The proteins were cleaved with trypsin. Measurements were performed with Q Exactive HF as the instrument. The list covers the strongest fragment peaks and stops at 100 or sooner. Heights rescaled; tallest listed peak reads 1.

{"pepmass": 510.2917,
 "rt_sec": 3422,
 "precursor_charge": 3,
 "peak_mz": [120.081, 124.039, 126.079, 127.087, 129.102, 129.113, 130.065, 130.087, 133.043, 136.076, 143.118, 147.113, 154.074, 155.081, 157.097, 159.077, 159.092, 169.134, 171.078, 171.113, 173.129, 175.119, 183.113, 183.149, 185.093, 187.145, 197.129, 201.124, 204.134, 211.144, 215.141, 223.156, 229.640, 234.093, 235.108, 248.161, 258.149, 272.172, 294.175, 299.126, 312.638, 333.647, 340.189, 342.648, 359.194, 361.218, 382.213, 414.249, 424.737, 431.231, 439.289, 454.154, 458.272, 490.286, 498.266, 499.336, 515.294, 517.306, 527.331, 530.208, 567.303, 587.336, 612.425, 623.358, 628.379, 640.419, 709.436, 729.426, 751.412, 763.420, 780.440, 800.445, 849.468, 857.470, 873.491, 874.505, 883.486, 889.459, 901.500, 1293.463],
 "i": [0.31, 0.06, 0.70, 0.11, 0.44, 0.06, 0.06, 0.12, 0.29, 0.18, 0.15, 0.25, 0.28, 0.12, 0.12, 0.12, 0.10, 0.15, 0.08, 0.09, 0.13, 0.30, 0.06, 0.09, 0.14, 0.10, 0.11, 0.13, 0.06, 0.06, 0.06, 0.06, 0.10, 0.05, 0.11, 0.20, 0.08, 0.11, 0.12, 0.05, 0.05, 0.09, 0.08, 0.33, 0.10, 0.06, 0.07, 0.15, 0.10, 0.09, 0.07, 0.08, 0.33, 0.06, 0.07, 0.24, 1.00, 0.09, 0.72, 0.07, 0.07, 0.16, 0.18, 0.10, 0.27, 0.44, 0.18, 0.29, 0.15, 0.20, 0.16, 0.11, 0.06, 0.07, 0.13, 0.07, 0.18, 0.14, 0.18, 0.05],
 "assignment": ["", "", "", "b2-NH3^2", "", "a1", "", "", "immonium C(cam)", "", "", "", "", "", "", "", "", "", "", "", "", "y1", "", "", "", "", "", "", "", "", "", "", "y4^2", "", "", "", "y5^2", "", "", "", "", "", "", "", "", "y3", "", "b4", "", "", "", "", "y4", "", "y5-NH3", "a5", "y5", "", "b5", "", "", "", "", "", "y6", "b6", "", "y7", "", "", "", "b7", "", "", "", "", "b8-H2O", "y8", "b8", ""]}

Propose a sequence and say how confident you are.
1) RLSGIIC(cam)TIGPVSR - high

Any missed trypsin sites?
1, located after R1.